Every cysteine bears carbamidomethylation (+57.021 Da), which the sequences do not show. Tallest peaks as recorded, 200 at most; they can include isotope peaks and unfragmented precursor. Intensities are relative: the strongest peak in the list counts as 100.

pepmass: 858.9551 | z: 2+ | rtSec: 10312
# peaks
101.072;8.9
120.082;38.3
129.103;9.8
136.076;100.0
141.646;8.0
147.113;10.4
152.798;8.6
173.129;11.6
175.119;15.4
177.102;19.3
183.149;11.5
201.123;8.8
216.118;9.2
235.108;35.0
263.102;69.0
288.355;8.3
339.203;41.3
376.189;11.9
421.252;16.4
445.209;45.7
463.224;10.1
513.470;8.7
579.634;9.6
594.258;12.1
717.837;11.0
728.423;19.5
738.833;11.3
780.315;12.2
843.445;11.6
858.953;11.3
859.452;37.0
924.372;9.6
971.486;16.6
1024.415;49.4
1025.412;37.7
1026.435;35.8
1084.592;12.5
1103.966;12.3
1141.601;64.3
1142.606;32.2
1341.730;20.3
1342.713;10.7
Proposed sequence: DFISLGLQDGHLVFR (prob. 0.99)
Explained intensity: 49%
Bonds covered: 10 of 14
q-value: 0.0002
Neutral mass: 1715.896 Da
Order not fixed by the main ion series: D1-F2, G10-L12, V13-F14
Peak labels:
y1+: 175.119
y3+: 421.252
y6+: 728.423
y7+: 843.445
y8+: 971.486
y9+: 1084.592
y10+: 1141.601
y12+: 1341.730
b2+: 263.102
b3+: 376.189
b4+: 463.224
b4-H2O+: 445.209
a2+: 235.108
prec++: 858.953
int IS-CO: 173.129
int IS: 201.123
imm Q: 101.072
imm F: 120.082
y10+ M+1: 1142.606

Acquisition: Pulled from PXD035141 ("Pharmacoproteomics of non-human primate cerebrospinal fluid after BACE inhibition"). This one is from Macaca mulatta. Experimental condition: material: cerebrospinal fluid. Digested with trypsin. The instrument in this experiment was Q Exactive; ions were fragmented by HCD.